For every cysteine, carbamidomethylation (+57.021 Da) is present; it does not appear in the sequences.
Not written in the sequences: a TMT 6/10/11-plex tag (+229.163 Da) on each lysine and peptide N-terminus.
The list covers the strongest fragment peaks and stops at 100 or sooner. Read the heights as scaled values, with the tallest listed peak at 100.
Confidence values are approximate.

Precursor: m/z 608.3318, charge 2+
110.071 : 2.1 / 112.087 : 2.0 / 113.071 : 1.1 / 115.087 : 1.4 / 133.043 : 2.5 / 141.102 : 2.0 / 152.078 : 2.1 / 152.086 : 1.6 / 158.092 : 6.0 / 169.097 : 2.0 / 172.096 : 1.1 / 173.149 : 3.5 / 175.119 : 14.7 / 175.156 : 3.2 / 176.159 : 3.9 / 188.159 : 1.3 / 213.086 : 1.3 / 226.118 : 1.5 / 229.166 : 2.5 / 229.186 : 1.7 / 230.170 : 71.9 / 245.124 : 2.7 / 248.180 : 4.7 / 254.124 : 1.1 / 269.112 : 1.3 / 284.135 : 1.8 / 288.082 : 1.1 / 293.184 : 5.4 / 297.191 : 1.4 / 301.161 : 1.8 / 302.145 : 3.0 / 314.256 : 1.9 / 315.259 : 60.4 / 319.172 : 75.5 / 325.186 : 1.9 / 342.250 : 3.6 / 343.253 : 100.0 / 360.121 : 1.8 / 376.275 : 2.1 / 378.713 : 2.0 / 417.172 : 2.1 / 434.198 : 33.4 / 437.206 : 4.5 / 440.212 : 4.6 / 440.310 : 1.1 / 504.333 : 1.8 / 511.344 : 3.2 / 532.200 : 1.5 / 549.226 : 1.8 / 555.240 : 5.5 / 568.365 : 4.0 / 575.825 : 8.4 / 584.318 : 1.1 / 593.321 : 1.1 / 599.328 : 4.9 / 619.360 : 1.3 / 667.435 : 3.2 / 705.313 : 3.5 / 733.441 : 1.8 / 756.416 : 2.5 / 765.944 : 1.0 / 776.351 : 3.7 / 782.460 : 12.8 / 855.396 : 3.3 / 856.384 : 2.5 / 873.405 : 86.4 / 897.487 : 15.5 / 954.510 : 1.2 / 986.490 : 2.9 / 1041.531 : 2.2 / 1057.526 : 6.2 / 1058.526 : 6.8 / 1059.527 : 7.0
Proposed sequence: IPAGVDDGSR
Certainty: secure
Alternative assignments: -
Protein: Chaperone protein DnaJ (dnaJ, A0ABX6NNV1); Position in protein: 222-231; Neutral mass: 1214.649 Da
What each peak is: {"Imm-R-17": 112.087, "int(PA-28)": 141.102, "y1-17": 158.092, "int(PA)": 169.097, "y1": 175.119, "int(PAG)": 226.118, "tag ion": 230.170, "y2-17": 245.124, "int(DDG)": 288.082, "y3-18": 301.161, "y3-17": 302.145, "a1": 315.259, "y3": 319.172, "int(PAGV)": 325.186, "b1": 343.253, "y4-17": 417.172, "y4": 434.198, "y9^2": 437.206, "int(PAGVD)": 440.212, "b2": 440.310, "b3": 511.344, "y5-17": 532.200, "y5": 549.226, "int(PAGVDD)": 555.240, "b4": 568.365, "p-18^2": 599.328, "b5": 667.435, "y7": 705.313, "y8": 776.351, "b6": 782.460, "y9-18": 855.396, "y9-17": 856.384, "y9": 873.405, "b7": 897.487, "b8": 954.510, "b9": 1041.531}

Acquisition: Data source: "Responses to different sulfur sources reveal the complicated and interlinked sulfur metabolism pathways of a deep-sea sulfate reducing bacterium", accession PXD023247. Species of origin: Oceanidesulfovibrio marinus. The sample: run type: fraction series; strain: CS1; material: cells. The peptides result from digestion with trypsin. Note that the data were acquired on Q Exactive Plus with HCD fragmentation.